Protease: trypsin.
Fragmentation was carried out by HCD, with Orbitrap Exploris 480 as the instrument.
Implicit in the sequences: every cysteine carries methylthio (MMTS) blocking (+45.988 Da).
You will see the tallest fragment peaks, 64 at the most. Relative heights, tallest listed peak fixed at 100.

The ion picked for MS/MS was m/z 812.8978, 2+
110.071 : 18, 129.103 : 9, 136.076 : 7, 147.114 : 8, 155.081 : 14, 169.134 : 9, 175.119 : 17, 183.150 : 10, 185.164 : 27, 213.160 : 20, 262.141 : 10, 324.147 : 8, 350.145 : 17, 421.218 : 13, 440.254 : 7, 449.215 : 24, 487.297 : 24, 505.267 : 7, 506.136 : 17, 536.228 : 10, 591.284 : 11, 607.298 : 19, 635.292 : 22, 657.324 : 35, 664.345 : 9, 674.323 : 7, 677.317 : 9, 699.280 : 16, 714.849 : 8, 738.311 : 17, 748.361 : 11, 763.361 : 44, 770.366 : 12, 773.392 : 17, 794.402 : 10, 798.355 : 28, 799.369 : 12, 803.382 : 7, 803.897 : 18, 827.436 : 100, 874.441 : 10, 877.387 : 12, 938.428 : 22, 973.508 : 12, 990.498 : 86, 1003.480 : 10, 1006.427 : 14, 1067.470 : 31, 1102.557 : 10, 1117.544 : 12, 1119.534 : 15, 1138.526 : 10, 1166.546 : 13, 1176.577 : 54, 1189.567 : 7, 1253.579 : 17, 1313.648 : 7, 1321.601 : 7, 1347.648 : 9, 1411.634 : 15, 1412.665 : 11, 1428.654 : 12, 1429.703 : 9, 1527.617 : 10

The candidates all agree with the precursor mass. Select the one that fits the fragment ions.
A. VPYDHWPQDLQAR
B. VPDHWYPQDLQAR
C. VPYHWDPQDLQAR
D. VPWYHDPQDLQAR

It's B: VPDHWYPQDLQAR. Matching b and y ions: 7 for A, 12 for B, 7 for C and 7 for D.

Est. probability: 0.99
Labelled peaks:
m/z 110.071: immonium H
m/z 136.076: immonium Y
m/z 169.134: a2
m/z 175.119: y1
m/z 324.147: internal HW
m/z 350.145: internal PDH
m/z 421.218: a4
m/z 449.215: b4
m/z 487.297: y4
m/z 536.228: internal PDHW
m/z 607.298: a5
m/z 635.292: b5
m/z 657.324: y10²⁺
m/z 763.361: y12²⁺
m/z 770.366: a6
m/z 798.355: b6
m/z 803.897: p-H2O²⁺
m/z 827.436: y7
m/z 990.498: y8
m/z 1176.577: y9
m/z 1313.648: y10
m/z 1411.634: y11-NH3
m/z 1428.654: y11